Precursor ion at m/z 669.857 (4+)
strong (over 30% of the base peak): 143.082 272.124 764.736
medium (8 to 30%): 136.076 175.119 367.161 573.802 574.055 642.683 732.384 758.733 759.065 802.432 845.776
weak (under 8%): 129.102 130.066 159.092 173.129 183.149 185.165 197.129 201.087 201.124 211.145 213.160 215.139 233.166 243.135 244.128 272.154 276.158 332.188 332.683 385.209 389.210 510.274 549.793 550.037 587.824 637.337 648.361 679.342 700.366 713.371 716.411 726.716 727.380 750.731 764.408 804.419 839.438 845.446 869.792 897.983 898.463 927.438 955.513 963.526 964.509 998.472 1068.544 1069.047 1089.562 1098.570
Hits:
1. AAELPPGNYRLVVFELENFQGRR as its M+1 isotope, 60%
2. AAELPPGN(+0.98)YRLVVFELENFQGRR, 25%
Source protein: Beta-crystallin B1 (CRYBB1, P53674)
Location: 51-73
Protein's organism: Homo sapiens
Observed mass: 2675.399 Da (M+1 peak)
Fragment ions under the best match: 136.076 = Imm-Y | 143.082 = b2 | 175.119 = y1 | 244.128 = a3 | 272.124 = b3 | 332.188 = y5(2+) | 385.209 = b4 | 389.210 = y6(2+) | 510.274 = y8(2+) | 642.683 = y15(3+) | 963.526 = y15(2+)

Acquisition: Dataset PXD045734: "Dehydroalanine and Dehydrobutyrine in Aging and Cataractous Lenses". Sample organism: Homo sapiens. Proteins were digested with trypsin. These are HCD spectra acquired on Q Exactive.